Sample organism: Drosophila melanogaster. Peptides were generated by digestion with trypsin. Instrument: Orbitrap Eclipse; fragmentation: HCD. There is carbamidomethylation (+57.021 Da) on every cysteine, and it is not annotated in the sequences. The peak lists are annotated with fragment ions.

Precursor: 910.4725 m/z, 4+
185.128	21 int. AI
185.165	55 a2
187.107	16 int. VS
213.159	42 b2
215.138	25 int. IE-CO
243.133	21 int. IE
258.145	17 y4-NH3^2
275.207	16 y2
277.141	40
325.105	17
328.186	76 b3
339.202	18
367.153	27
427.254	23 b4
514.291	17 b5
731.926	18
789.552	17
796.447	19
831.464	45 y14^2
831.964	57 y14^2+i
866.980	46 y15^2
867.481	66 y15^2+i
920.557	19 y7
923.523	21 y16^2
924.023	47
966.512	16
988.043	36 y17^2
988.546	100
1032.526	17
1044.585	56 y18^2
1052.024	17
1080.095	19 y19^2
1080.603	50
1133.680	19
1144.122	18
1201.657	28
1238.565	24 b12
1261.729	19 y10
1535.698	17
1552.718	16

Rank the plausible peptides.
LVDVSYGGENGFNQAIELAAESLQNVKFIQEKK - 99%

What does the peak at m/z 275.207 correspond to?
The ion y2 gives the peak at m/z 275.207; it corresponds to the last 2 residues (KK), charge 1+.

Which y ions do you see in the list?
y2, y7, y10, y14, y15, y16, y17, y18 and y19.

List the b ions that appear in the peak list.
b2, b3, b4, b5 and b12.

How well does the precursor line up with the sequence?
We calculate m/z 910.4730, so the error is -0.5 ppm.